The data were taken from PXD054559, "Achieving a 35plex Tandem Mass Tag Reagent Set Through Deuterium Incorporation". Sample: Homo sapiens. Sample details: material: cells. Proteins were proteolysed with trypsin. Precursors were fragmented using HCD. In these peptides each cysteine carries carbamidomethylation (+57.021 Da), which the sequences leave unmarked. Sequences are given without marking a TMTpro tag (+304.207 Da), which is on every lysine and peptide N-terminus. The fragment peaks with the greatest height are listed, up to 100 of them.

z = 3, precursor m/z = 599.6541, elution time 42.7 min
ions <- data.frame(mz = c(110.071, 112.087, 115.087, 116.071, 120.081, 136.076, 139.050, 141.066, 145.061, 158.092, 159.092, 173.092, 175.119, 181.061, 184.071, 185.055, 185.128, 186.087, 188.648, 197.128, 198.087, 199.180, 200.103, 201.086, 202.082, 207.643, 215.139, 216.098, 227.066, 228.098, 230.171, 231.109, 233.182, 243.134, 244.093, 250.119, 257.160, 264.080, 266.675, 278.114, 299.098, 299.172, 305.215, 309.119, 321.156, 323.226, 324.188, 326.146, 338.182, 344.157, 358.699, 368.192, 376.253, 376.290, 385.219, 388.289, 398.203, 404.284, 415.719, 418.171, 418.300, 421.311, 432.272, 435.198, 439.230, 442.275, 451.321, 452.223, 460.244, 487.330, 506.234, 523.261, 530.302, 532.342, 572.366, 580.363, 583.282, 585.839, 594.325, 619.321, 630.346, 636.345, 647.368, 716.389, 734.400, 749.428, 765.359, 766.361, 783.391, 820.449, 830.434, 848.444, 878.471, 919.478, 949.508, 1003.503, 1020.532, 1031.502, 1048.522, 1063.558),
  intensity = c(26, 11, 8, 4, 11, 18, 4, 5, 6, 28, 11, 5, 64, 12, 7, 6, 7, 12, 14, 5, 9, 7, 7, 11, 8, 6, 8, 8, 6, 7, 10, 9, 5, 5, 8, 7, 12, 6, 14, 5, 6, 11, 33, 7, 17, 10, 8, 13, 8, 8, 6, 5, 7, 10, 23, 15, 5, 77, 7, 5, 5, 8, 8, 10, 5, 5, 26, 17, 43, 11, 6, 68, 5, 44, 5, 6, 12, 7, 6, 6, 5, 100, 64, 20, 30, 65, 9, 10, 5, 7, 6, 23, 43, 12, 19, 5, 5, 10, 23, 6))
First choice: VQDSNAEILANYR (confident, 99%)
PTMs: only the fixed ones
Formula: C71[13C]7H126N20[15N]2O26
Explained intensity: 65%
Bond coverage: 12 of 12
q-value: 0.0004
Protein: Uveal autoantigen with coiled-coil domains and ankyrin repeats (UACA, Q9BZF9)
Neutral mass: 1795.940 Da
Order taken from the database: none
Ions assigned: 636.345 -> y5; 404.284 -> b1; 523.261 -> y4; 749.428 -> y6; 175.119 -> y1; 647.368 -> b3; 532.342 -> b2; 878.471 -> y7; 305.215 -> whole tag; 734.400 -> b4; 158.092 -> y1-NH3; 1048.522 -> b7; 848.444 -> b5; 716.389 -> b4-H2O; 949.508 -> y8; 136.076 -> imm. Y; 452.223 -> y3; 321.156 -> y2-NH3; 919.478 -> b6; 186.087 -> internal NA; 299.172 -> internal LAN; 112.087 -> imm. R-NH3; 201.086 -> internal AE; 1031.502 -> b7-NH3; 435.198 -> y3-NH3; 376.290 -> a1; 244.093 -> internal QD; 215.139 -> internal EI-CO; 216.098 -> internal QD-CO; 338.182 -> y2; 202.082 -> internal SN; 185.128 -> internal LA; 250.119 -> internal NY-CO; 820.449 -> a5; 184.071 -> internal SN-H2O; 619.321 -> y5-NH3; 1063.558 -> y9; 506.234 -> y4-NH3; 830.434 -> b5-H2O; 630.346 -> b3-NH3; 278.114 -> internal NY; 243.134 -> internal EI; 1020.532 -> a7; 173.092 -> internal AE-CO